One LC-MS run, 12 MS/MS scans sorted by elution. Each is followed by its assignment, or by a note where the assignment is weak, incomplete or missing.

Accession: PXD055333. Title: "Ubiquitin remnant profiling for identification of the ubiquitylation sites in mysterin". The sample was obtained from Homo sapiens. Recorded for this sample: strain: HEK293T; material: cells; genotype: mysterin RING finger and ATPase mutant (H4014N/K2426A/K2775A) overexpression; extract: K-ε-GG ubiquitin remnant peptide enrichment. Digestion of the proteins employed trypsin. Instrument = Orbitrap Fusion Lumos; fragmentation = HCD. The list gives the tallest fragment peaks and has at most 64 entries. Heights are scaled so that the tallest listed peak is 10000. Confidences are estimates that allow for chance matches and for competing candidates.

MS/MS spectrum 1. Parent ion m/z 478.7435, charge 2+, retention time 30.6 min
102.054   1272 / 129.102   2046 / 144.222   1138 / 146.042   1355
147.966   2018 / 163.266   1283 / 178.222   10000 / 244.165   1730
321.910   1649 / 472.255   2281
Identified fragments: 244.165 -> y2 +PK, 472.255 -> y4 +NN, 129.102 -> y1-H2O, 102.054 -> imm(E)
Best candidate: QNEINNPK
Estimated confidence: more likely than not

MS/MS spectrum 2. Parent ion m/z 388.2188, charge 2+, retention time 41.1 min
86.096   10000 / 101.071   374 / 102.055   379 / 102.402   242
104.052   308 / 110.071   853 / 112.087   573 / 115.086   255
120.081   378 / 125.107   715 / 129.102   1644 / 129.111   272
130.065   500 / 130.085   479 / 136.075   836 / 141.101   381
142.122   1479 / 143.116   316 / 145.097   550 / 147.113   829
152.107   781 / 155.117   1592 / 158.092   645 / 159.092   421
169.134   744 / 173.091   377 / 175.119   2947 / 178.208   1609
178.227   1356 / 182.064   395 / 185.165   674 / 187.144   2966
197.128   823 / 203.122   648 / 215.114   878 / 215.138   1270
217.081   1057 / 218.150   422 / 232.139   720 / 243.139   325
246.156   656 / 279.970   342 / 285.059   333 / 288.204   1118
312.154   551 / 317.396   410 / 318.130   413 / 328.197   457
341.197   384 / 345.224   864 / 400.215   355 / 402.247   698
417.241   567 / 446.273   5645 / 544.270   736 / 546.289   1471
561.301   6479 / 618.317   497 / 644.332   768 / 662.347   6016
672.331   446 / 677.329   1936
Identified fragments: -
Best candidate: unassigned

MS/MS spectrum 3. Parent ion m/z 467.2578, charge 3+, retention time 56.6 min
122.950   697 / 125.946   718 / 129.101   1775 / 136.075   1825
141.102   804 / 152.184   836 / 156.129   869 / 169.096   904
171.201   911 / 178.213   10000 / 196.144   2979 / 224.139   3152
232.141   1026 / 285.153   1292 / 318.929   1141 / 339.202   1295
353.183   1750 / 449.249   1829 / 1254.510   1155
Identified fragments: -
Best candidate: unassigned

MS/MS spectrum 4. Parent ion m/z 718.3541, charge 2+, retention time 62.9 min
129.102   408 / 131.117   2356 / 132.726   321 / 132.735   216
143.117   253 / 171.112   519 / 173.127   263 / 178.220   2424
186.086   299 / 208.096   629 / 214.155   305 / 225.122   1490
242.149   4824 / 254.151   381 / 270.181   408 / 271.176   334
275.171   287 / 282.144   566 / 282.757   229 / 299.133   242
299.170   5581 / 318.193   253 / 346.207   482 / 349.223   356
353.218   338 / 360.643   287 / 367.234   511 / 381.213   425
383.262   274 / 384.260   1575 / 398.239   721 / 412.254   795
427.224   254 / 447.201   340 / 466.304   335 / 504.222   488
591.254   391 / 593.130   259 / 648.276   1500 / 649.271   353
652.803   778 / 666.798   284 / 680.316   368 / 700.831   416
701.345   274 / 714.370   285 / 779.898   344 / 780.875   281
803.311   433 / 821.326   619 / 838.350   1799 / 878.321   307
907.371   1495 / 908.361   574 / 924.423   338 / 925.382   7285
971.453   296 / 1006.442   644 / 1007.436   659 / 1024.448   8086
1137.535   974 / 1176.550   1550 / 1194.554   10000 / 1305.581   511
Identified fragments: -
Best candidate: not identified

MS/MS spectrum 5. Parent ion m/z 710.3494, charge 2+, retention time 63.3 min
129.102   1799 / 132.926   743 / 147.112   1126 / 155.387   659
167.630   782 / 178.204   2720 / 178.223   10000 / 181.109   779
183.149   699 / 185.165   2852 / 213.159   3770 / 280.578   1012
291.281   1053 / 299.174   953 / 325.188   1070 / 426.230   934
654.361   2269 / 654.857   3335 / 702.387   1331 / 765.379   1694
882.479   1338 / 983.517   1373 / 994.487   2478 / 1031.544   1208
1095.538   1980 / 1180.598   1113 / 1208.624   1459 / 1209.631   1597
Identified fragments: -
Best candidate: none found

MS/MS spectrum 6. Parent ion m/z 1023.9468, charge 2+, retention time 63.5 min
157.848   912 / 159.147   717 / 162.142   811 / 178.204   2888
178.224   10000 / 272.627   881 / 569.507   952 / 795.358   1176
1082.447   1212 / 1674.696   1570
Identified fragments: 1082.447 -> y9, 1674.696 -> y15
Best candidate: SATLSSTESTASEMQEEMK
Estimated confidence: about even

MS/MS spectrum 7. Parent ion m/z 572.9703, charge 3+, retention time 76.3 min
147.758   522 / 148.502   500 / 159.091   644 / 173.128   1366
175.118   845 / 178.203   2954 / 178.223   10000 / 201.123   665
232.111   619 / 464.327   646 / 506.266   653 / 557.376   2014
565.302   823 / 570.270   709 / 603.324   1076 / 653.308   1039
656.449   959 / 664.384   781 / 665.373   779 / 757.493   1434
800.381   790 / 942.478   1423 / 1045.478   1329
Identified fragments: -
Best candidate: unidentified

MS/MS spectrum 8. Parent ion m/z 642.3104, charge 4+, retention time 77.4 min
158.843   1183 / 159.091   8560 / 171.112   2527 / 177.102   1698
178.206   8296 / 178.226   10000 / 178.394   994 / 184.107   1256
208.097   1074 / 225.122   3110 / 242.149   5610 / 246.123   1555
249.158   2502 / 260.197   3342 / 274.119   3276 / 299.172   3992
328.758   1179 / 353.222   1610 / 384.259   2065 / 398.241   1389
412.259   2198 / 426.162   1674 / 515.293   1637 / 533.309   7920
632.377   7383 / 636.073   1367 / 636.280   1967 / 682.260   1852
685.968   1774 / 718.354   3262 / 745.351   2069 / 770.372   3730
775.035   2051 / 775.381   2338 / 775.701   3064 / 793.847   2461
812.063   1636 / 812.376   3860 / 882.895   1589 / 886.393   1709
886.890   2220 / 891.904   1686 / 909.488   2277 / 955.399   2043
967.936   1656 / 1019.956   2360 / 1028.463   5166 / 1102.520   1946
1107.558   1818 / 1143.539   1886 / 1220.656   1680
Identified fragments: -
Best candidate: unidentified

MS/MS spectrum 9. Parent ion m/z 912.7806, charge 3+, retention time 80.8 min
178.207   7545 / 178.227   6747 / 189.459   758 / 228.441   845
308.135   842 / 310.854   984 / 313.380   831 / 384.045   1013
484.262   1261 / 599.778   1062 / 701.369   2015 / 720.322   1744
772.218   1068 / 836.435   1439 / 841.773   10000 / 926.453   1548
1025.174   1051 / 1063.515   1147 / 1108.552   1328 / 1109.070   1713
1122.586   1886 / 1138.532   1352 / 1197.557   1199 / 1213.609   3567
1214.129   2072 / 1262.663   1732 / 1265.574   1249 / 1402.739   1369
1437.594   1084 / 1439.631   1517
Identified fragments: -
Best candidate: unassigned

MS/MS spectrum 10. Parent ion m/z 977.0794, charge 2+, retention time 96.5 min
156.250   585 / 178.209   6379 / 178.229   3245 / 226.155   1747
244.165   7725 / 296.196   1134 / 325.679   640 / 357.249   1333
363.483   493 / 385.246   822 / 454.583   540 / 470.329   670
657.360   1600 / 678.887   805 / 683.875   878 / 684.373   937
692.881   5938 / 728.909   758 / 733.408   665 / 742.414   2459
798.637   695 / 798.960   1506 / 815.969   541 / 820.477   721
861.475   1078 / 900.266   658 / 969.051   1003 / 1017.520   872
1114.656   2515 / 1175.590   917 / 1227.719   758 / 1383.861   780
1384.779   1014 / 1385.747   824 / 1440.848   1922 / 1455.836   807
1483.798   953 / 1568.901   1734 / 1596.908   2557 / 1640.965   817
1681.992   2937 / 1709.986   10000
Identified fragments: -
Best candidate: no peptide assigned

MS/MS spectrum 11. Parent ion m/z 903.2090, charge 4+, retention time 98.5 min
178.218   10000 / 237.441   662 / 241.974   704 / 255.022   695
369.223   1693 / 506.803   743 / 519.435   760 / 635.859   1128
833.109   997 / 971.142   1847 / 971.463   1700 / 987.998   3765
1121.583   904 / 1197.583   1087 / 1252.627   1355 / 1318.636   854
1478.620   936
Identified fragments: -
Best candidate: not identified

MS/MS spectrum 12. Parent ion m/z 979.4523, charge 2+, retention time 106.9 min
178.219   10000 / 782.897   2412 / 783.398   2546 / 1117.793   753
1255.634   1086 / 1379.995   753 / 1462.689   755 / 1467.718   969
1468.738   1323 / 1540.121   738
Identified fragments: 1255.634 -> y9, 1467.718 -> y11 +PD, 782.897 -> y12++ +P, 783.398 -> y12++ iso1
Best candidate: YDDPPDWQEILTYFR
Estimated confidence: about even